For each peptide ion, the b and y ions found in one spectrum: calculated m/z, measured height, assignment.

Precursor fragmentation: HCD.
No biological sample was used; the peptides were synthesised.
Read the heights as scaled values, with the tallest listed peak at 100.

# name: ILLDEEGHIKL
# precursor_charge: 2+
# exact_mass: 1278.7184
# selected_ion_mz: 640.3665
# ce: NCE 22
m/z  rel_int  Ion
1053.557  100  y9
227.175  66  b2
574.819  63  b10++
527.282  53  y9++
940.473  50  y8
583.824  39  y10++
1020.536  26  b9
260.197  23  y2
907.452  17  b8
584.329  17  b5
825.446  11  y7
696.404  9  y6
373.281  8  y3
340.259  8  b3
1166.642  7  y10
455.286  7  b4
567.361  7  y5

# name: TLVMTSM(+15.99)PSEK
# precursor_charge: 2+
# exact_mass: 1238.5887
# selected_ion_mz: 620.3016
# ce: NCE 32
m/z  rel_int  Ion
215.139  100  b2
926.396  52  y8
795.355  44  y7
1025.464  37  y9
460.240  36  y4
314.207  24  b3
694.308  16  y6
607.276  5  y5
463.702  2  y8++
147.113  2  y1
276.155  2  y2
363.187  1  y3
445.248  1  b4
513.236  1  y9++
398.181  1  y7++
546.296  1  b5
1138.548  1  y10

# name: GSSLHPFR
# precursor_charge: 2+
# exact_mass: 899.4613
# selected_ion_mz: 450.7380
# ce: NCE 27
m/z  rel_int  Ion
419.240  100  y3
556.299  51  y4
278.653  27  y4++
482.236  23  b5
378.711  18  y6++
422.227  12  y7++
175.119  12  y1
756.415  9  y6
669.383  9  y5
335.195  7  y5++
232.093  6  b3
145.061  4  b2
322.187  3  y2
345.177  2  b4
726.357  1  b7
579.289  1  b6

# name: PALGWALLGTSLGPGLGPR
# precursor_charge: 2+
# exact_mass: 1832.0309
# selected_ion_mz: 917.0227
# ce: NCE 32
m/z  rel_int  Ion
1011.558  100  y11
1124.642  94  y12
1308.763  66  y14
1237.726  55  y13
596.319  44  b6
169.097  42  b2
339.203  31  b4
282.181  30  b3
525.282  29  b5
954.537  25  y10
709.403  24  b7
329.193  20  y3
653.373  19  y7
853.489  18  y9
175.119  15  y1

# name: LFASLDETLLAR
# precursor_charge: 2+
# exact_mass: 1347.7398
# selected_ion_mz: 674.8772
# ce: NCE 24
m/z  rel_int  Ion
1088.595  100  y10
261.160  92  b2
817.441  70  y7
1017.557  56  y9
930.525  34  y8
332.197  30  b3
618.335  30  y11++
702.414  19  y6
419.229  18  b4
472.324  15  y4
175.119  15  y1
246.156  12  y2
359.240  11  y3
544.801  9  y10++

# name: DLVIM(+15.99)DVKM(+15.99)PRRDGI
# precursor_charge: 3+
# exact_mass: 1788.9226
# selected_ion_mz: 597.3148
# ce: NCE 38
m/z  rel_int  Ion
229.118  100  b2
675.337  28  y11++
544.306  26  y9++
328.187  24  b3
601.819  22  y10++
731.879  17  y12++
781.413  7  y13++
494.771  4  y8++
713.405  3  y6
460.251  3  y4
430.724  2  y7++
357.206  2  y6++
441.271  2  b4
587.796  1  b10++
132.102  1  y1

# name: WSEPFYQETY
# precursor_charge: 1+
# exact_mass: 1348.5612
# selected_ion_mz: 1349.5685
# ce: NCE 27
m/z  rel_int  Ion
947.415  100  y7
810.346  21  b6
938.404  21  b7
647.282  20  b5
1067.447  17  b8
703.293  12  y5
540.230  11  y4
1076.457  10  y8
1168.495  7  b9
403.161  7  b3
500.214  5  b4
283.129  3  y2
182.081  3  y1
412.171  3  y3
274.119  3  b2
850.362  2  y6
1163.489  1  y9

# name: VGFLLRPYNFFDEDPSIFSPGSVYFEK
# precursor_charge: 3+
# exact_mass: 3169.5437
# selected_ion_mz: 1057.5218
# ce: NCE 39
m/z  rel_int  Ion
586.287  100  y4
926.462  87  y8
423.224  84  y3
304.166  83  b3
686.435  66  b6
157.097  64  b2
276.155  48  y2
1469.758  41  b12
1060.594  36  b9
1713.827  35  b14
147.113  34  y1
417.250  33  b4
1013.494  32  y9
1160.562  22  y10
1207.662  18  b10
685.356  16  y5
829.409  15  y7
463.735  14  y8++
530.334  13  b5
772.388  12  y6
1598.800  10  b13
946.551  9  b8
530.801  8  b9++
1354.731  8  b11
604.335  6  b10++
1457.731  6  y13
1273.646  4  y11
1360.678  4  y12
783.488  2  b7

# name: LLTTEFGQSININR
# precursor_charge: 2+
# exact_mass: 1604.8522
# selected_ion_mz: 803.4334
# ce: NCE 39
m/z  rel_int  Ion
175.119  100  y1
901.485  79  y8
1048.553  65  y9
227.175  36  b2
716.405  29  y6
1379.691  24  y12
289.162  23  y2
1278.644  20  y11
1177.596  20  y10
516.289  17  y4
629.373  16  y5
402.246  14  y3
844.464  11  y7

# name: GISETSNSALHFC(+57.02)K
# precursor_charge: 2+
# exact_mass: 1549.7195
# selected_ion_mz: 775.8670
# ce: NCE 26
m/z  rel_int  Ion
690.814  100  y12++
1063.499  46  y9
1164.547  45  y10
591.271  37  y4
775.392  34  y6
454.212  28  y3
1380.621  28  y12
976.467  22  y8
307.143  22  y2
862.424  20  y7
171.113  18  b2
582.777  17  y10++
1097.522  15  b11
704.355  15  y5
647.298  14  y11++
258.145  10  b3
1244.591  10  b12
1293.589  10  y11
147.113  7  y1
1404.621  7  b13
488.235  6  b5
387.187  4  b4
960.463  4  b10
747.356  4  y13++
847.379  3  b9
488.737  2  y8++
575.267  2  b6
532.253  2  y9++
689.310  2  b7

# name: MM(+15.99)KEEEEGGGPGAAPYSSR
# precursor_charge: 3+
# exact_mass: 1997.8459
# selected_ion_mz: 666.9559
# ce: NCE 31
m/z  rel_int  Ion
609.299  100  y5
680.336  41  y6
453.227  33  y9++
808.395  28  y8
305.153  22  y5++
905.448  17  y9
751.373  16  y7
512.246  9  y4
1094.413  8  b10
349.183  6  y3
667.802  5  y14++
624.747  5  b12++
279.083  5  b2
860.892  4  y17++
665.263  3  b5
481.738  3  y10++
175.119  3  y1
1019.490  3  y11
660.266  3  b13++
923.349  3  b7
536.221  3  b4
794.306  2  b6
547.710  2  b10++
1037.391  2  b9
340.672  2  y6++
962.469  2  y10
262.151  1  y2
596.236  1  b11++
1248.487  1  b12
407.178  1  b3
980.370  1  b8
934.410  1  y18++
519.199  1  b9++
1390.561  1  b14

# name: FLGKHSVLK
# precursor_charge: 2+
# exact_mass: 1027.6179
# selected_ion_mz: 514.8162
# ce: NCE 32
m/z  rel_int  Ion
768.473  100  y7
441.282  46  y8++
147.113  39  y1
384.740  35  y7++
583.356  25  y5
260.197  23  y2
261.160  22  b2
882.520  22  b8
446.297  10  y4
881.557  8  y8
318.181  5  b3
711.451  5  y6
359.265  4  y3
670.367  3  b6

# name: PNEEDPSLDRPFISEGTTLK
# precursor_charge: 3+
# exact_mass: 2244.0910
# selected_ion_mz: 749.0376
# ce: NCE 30
m/z  rel_int  Ion
830.949  100  y15++
212.103  60  b2
585.215  35  b5
147.113  31  y1
341.146  27  b3
260.197  14  y2
1017.505  14  y18++
888.462  14  y16++
1074.526  13  y19++
470.188  13  b4
361.245  10  y3
952.984  10  y17++
735.388  10  y7
519.314  9  y5
624.851  7  y11++
648.356  5  y6
782.422  4  y14++
738.906  4  y13++
1092.594  3  y10
682.364  3  y12++
546.800  2  y10++